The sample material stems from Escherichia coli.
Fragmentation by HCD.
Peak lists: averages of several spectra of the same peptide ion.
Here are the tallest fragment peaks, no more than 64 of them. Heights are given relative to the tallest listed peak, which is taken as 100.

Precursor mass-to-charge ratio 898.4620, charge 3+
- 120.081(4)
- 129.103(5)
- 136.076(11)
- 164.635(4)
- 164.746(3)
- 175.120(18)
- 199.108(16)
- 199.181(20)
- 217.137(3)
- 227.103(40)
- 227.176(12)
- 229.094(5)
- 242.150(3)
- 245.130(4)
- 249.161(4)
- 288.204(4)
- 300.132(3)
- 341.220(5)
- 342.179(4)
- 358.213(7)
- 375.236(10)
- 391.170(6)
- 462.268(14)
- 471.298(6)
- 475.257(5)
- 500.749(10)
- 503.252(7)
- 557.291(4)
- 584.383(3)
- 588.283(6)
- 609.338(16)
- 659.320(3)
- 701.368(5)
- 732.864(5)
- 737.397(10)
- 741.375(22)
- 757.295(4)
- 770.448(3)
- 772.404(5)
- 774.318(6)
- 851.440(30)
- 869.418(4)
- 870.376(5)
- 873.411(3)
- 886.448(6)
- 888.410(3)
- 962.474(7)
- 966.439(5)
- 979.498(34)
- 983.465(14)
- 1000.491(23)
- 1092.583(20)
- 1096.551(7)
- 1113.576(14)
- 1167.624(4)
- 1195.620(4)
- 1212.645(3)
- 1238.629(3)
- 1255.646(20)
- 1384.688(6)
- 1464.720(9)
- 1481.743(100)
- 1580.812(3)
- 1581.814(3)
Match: LINSC[Carbamidomethyl]LANNLVPEYLQNQFSSIR
Certainty: very strong
Modifications: carbamidomethylation on C5; Chemical formula: C118H189N33O37S; Bonds covered: 20 of 22
Fragment assignments: 120.081: immonium F, 136.076: immonium Y, 175.120: y1, 199.108: int. PE-CO, 199.181: a2, 227.103: int. PE, 227.176: b2, 229.094: int. NN, 242.150: int. LQ, 288.204: y2, 300.132: int. ANN, 341.220: b3, 342.179: int. NNL, 358.213: y3-NH3, 375.236: y3, 462.268: y4, 503.252: int. PEYL, 588.283: b5, 609.338: y5, 701.368: b6, 732.864: y12-NH3++, 737.397: y6, 741.375: y12++, 772.404: b7, 851.440: y7, 869.418: b8-NH3, 886.448: b8, 962.474: y8-NH3, 979.498: y8, 983.465: b9-NH3, 1000.491: b9, 1092.583: y9, 1096.551: b10-NH3, 1113.576: b10, 1195.620: b11-NH3, 1212.645: b11, 1238.629: y10-NH3, 1255.646: y10, 1384.688: y11, 1464.720: y12-NH3, 1481.743: y12, 1580.812: y13, 1581.814: y13 isotope